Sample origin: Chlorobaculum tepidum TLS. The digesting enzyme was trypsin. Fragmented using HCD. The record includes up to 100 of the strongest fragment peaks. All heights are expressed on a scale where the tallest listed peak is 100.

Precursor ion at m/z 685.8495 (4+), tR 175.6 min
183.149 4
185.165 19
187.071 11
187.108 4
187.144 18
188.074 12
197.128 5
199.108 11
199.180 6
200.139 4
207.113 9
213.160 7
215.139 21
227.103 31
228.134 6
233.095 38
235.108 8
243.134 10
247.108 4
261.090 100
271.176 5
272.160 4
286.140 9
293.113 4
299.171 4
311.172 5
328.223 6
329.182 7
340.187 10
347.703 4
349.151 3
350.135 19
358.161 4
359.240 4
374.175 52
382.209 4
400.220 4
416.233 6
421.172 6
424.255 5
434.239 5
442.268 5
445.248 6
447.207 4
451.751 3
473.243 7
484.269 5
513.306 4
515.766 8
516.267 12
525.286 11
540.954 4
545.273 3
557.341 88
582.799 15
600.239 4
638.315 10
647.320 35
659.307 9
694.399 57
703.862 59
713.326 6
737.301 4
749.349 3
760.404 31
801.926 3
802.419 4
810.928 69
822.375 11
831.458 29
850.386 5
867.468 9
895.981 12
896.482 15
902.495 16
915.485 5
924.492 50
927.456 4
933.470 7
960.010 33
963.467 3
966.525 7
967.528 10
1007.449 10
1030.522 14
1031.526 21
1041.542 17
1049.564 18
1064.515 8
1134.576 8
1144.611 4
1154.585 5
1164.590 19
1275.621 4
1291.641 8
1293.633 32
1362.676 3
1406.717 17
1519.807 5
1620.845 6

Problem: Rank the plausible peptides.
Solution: MELVGEYAGGITLIEDFAHHPTAIR (99%)

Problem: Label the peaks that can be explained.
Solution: 185.17 [int(LV-CO)] | 187.07 [int(GE)] | 187.14 [int(IT-CO)] | 197.13 [int(IT-H2O)] | 199.11 [int(PT)] | 207.11 [int(YA-CO)] | 213.16 [int(LV)] | 215.14 [int(IT)] | 228.13 [int(GGI)] | 233.10 [a2] | 235.11 [int(YA)] | 243.13 [int(EL)] | 261.09 [b2] | 271.18 [y2-NH3] | 272.16 [int(GIT)] | 286.14 [int(VGE)] | 293.11 [int(EY)] | 299.17 [int(AGGI)] | 328.22 [int(ITL)] | 329.18 [int(GGIT)] | 347.70 [y6^2] | 349.15 [int(YAGG)] | 350.14 [int(GEY)] | 358.16 [int(IED)] | 359.24 [y3] | 374.18 [b3] | 416.23 [y7^2] | 421.17 [int(GEYA)] | 445.25 [a4] | 451.75 [y8^2] | 473.24 [b4] | 525.29 [y9^2] | 540.95 [y14^3] | 557.34 [y5] | 582.80 [y10^2] | 638.32 [y11-H2O^2] | 647.32 [y11^2] | 659.31 [b6] | 694.40 [y6] | 703.86 [y12^2] | 760.40 [y13^2] | 801.93 [y14-H2O^2] | 802.42 [y14-NH3^2] | 810.93 [y14^2] | 822.38 [b7] | 831.46 [y7] | 867.47 [y15^2] | 895.98 [y16^2] | 896.48 [y16^2 13C] | 902.50 [y8] | 915.49 [y17-H2O^2] | 924.49 [y17^2] | 960.01 [y18^2] | 1007.45 [b10] | 1041.54 [y19^2] | 1049.56 [y9] | 1134.58 [y21^2] | 1164.59 [y10] | 1275.62 [y11-H2O] | 1293.63 [y11] | 1406.72 [y12] | 1519.81 [y13] | 1620.85 [y14]

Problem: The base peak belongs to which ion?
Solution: The annotation at m/z 261.090 is b2, which stands for the first 2 residues (ME), charge 1+.

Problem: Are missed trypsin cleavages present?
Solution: No, none.

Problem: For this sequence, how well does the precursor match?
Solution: A theoretical m/z of 685.8495 puts the error at -0.1 ppm.